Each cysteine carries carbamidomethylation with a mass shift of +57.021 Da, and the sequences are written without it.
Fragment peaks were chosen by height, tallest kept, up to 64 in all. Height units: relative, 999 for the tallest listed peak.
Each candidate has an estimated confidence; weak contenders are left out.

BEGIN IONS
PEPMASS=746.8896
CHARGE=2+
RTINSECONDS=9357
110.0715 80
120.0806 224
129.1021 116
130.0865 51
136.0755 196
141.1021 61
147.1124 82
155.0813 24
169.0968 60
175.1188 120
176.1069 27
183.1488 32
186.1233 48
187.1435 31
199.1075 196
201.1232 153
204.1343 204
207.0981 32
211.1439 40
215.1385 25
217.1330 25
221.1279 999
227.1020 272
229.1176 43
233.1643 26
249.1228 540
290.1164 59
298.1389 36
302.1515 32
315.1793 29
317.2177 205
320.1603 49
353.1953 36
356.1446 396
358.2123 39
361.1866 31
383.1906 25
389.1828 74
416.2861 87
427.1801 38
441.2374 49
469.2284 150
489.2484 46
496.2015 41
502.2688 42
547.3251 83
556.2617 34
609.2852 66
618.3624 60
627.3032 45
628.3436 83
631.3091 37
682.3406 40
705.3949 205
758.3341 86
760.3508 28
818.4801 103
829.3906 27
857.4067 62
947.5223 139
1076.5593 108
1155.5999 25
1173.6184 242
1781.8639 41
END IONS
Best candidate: TFAPEEISAMVLGK - 99%
Modified residues: none; Monoisotopic mass: 1491.7643 Da; Intensity explained: 78%; Bonds covered: 12 of 13; Organism: Schistosoma mansoni; Measured neutral mass: 1491.765 Da; Order taken from the database: T1-F2
Fragment annotation: 147.1124 is y1 | 204.1343 is y2 | 317.2177 is y3 | 416.2861 is y4 | 547.3251 is y5 | 618.3624 is y6 | 705.3949 is y7 | 818.4801 is y8 | 947.5223 is y9 | 1076.5593 is y10 | 1173.6184 is y11 | 249.1228 is b2 | 320.1603 is b3 | 129.1021 is y1-H2O | 130.0865 is y1-NH3 | 186.1233 is y2-H2O | 1155.5999 is y11-H2O | 302.1515 is b3-H2O | 857.4067 is b8-H2O | 221.1279 is a2 | 141.1021 is internal AP-CO | 169.0968 is internal AP | 199.1075 is internal PE-CO | 201.1232 is internal IS | 227.1020 is internal PE | 290.1164 is internal SAM | 298.1389 is internal APE | 356.1446 is internal PEE | 389.1828 is internal SAMV | 427.1801 is internal APEE | 469.2284 is internal PEEI | 556.2617 is internal PEEIS | 120.0806 is imm(F)

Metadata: The sample derives from Schistosoma mansoni. The digest was prepared with trypsin.